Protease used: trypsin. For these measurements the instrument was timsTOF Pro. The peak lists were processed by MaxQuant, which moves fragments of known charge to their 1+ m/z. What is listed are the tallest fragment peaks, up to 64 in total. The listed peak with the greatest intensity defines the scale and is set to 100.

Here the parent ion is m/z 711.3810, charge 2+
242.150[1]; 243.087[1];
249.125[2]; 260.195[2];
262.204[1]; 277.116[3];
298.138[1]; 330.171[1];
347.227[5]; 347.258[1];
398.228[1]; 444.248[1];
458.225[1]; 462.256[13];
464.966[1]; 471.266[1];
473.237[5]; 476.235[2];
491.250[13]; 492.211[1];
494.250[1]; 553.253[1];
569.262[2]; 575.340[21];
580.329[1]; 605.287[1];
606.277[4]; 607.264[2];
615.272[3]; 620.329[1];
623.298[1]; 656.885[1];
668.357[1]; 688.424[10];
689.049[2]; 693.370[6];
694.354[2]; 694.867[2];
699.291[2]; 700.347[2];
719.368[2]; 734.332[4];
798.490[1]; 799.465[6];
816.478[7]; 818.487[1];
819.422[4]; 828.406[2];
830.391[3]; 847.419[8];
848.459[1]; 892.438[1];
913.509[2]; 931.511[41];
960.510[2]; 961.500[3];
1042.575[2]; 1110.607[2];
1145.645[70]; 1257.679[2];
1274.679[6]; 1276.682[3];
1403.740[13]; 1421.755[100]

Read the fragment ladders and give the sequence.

Given a precursor m/z of 711.3810 and a charge of 2+, the neutral mass equals 1420.747 Da.

Stepping through the y ions from the C-terminus, beginning from water plus a proton (19.018):
y2 260.195: +241.177 = a gap consistent with K + L/I
y3 347.227: +87.032 = S
y4 462.256: +115.029 = D
y5 575.340: +113.084 = L/I
y6 688.424: +113.084 = L/I
y7 816.478: +128.054 = Q
y8 931.511: +115.033 = D
y(n) 1145.645: +214.134 = a gap consistent with L/I + T
y(n) 1274.679: +129.034 = E
Gap between the last y ion and the whole peptide (MH+): 147.08 = F

Series: b; read from: N-terminus; start: a proton (1.007):
b2 277.116: +276.109 = a gap consistent with E + F
b(n) 491.250: +214.134 = a gap consistent with L/I + T
b(n) 606.277: +115.027 = D
b(n) 734.332: +128.055 = Q
b(n) 847.419: +113.087 = L/I
b(n) 960.510: +113.091 = L/I

Together the steps give FE[gap 214.134]DQLLDS[gap 241.177], with each open stretch written as its mass. Leu and Ile weigh the same, so both are written L.

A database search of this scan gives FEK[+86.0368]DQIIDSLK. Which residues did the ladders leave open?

214.134 Da is K[+86.0368], whose residues add up to 214.132.
241.177 Da is LK, whose residues add up to 241.179.
The peptide's calculated mass is 1420.745 Da.

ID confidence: fairly confident
Explained peaks:
mz,ion
260.195,y2
347.227,y3
462.256,y4
575.340,y5
688.424,y6
816.478,y7
931.511,y8
1145.645,y9
1274.679,y10
277.116,b2
491.250,b3
606.277,b4
734.332,b5
847.419,b6
960.510,b7
444.248,y4-H2O
799.465,y7-NH3
913.509,y8-H2O
1257.679,y10-NH3
473.237,b3-H2O
830.391,b6-NH3
249.125,a2
819.422,a6
1421.755,prec
242.150,int(QI)
458.225,int(K[+86.0368]DQ)